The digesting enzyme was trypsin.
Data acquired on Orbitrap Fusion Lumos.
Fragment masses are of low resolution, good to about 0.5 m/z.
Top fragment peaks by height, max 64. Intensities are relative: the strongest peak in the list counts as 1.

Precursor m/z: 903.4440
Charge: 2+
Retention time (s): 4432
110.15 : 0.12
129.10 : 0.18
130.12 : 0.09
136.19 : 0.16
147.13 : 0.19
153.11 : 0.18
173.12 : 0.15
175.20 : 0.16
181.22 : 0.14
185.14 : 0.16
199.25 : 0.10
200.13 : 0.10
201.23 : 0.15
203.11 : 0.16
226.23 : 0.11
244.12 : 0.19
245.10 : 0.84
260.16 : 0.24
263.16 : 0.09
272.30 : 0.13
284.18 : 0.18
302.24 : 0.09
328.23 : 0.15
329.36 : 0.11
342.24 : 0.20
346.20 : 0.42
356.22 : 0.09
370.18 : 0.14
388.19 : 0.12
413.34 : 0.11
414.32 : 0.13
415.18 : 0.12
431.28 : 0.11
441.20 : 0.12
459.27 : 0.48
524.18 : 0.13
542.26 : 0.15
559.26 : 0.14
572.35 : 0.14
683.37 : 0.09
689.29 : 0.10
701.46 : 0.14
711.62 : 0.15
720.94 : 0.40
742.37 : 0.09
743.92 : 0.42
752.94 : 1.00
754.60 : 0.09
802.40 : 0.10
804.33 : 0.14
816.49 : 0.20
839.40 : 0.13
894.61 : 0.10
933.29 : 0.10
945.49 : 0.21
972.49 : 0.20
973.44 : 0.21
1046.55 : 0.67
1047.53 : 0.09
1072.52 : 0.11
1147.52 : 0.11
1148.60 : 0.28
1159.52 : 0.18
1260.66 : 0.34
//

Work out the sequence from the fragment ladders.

Precursor (2+) at m/z 903.4440: neutral mass 1804.873 Da.

y-ion series, C-terminus onward, starting at 19.018 (water plus a proton):
y1 147.13: +128.11 = K/Q
y2 260.16: +113.03 = L/I
y3 388.19: +128.03 = K/Q
y4 459.27: +71.08 = A
y5 572.35: +113.08 = L/I
y6 701.46: +129.11 = E
y7 816.49: +115.03 = D
y8 945.49: +129.00 = E
y9 1046.55: +101.06 = T
y10 1159.52: +112.97 = L/I
y11 1260.66: +101.14 = T
Interval from the last y ion to the full peptide (MH+): 545.22 = a gap that this step does not resolve

Reading from the N-terminal end, the b series starts at a proton (1.007):
b2 203.11: +202.10 = a gap consistent with A + M, or D + S, or T + T
b3 302.24: +99.13 = V

Given the precursor mass, the b ion at 302.24 and the y ion at 1260.66 break bonds that are 243.99 apart: a gap consistent with D + E, or F + P, or L/I + M, or M(+15.99) + P

These singly charged ions give only part of the sequence: (202.10 Da)V(243.99 Da)TLTEDELA(K/Q)L(K/Q). Read L as L or I.

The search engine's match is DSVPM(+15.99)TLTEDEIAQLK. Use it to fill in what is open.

202.10 = DS (calculated 202.059)
243.99 = PM(+15.99) (calculated 244.088)
The peptide's calculated mass is 1804.876 Da.

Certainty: confident
Peak assignments: 129.10 y1-H2O; 147.13 y1; 185.14 b2-H2O; 203.11 b2; 260.16 y2; 284.18 b3-H2O; 302.24 b3; 370.18 y3-H2O; 388.19 y3; 441.20 y4-H2O; 459.27 y4; 572.35 y5; 683.37 y6-H2O; 701.46 y6; 742.37 b7-H2O; 743.92 y13-H2O 2+; 752.94 y13 2+; 802.40 y14 2+; 816.49 y7; 894.61 precursor-H2O 2+; 945.49 y8; 972.49 b9-H2O; 1046.55 y9; 1047.53 y9 13C; 1159.52 y10; 1260.66 y11